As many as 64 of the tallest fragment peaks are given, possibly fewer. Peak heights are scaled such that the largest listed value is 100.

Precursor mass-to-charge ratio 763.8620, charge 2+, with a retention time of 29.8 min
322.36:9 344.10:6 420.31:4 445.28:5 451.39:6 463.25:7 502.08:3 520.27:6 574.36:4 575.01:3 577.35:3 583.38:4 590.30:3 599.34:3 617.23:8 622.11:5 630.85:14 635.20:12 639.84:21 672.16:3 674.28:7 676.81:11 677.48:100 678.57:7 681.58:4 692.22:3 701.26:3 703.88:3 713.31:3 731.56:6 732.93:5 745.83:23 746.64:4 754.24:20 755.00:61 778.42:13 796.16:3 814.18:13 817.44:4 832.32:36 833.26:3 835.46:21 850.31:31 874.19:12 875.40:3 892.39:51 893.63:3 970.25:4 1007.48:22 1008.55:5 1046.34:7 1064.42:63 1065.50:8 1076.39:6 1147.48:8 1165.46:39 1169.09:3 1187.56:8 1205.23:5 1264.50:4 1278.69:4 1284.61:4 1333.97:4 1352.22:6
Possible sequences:
1. FTITGDGGTPEEFR (99%)
Precursor error: +3.0 ppm | Intensity explained: 77% | Cleavages seen: 10 of 13 | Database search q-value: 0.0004 | Protein: Copper amine oxidase-like N-terminal domain-containing protein (CLNEO_01590, A0A136WHZ4) | Precursor neutral mass: 1525.709 Da
Fragment ions:
322.36 y2
451.39 y3
677.48 y5
778.42 y6
835.46 y7
892.39 y8
1007.48 y9
1064.42 y10
1165.46 y11
583.38 y11(2+)
1278.69 y12
639.84 y12(2+)
463.25 b4
520.27 b5
635.20 b6
692.22 b7
850.31 b9
1076.39 b11
817.44 y7-H2O
1046.34 y10-H2O
1147.48 y11-H2O
630.85 y12-H2O(2+)
344.10 b3-H2O
445.28 b4-H2O
617.23 b6-H2O
674.28 b7-H2O
832.32 b9-H2O
1187.56 b12-H2O
755.00 parent-H2O(2+)
678.57 y5 iso1
833.26 b9-H2O iso1
1008.55 y9 iso1
1065.50 y10 iso1

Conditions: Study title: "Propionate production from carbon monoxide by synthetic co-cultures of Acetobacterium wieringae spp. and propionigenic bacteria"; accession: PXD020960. Species in the dataset: Acetobacterium wieringae and Anaerotignum neopropionicum DSM 3847. Experimental condition: strain: Acetobacterium wieringae strain JM + Anaerotignum neopropionicum DSM 3847; material: cell pellet; treatment: carbon monoxide with 20 mM acetate; medium: basal medium with 1 mM formate, 0.1 g/L yeast extract, 20 mM acetate, CO/N2/CO2 (50:30:20) headspace; time: day 15; extract: SDS lysate, in-gel trypsin digest; fraction: gel slice 1. Peptides were generated by digestion with trypsin. Spectra were acquired by CID fragmentation; the instrument was LTQ Orbitrap. Fragment tolerance: 0.5 m/z.